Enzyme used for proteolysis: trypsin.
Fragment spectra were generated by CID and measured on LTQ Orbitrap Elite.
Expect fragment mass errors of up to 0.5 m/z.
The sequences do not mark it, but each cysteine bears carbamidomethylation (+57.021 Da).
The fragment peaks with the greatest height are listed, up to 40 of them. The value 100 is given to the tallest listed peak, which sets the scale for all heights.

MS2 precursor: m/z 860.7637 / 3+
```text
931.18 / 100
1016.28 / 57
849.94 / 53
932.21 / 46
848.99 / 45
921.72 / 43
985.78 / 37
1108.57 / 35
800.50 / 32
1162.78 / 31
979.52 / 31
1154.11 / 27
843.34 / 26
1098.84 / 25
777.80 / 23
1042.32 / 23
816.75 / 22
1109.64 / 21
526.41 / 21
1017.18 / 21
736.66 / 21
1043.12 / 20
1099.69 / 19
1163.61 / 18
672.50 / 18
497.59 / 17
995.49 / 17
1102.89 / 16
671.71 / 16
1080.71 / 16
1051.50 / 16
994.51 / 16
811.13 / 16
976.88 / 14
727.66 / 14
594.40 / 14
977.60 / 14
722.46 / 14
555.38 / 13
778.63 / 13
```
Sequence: QKQLLQELQESFGGPTGEHNSPR
Confidence: confident
Backbone bonds with an ion: 8 of 22; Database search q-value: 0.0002; Order not shown by the fragments: Q1-K2, L5-L8, Q9-E10, S11-F12, P15-R23
Matched peaks: 526.41 (y10²⁺), 594.40 (b5-NH3), 671.71 (y13²⁺), 722.46 (b6-NH3 or y6-NH3), 736.66 (y14²⁺ or b12²⁺), 800.50 (y15²⁺), 921.72 (b17²⁺ or y17²⁺), 985.78 (y18²⁺ or b18²⁺), 994.51 (y9), 1042.32 (y19²⁺), 1051.50 (y10), 1098.84 (y20²⁺), 1108.57 (y11), 1162.78 (y21²⁺)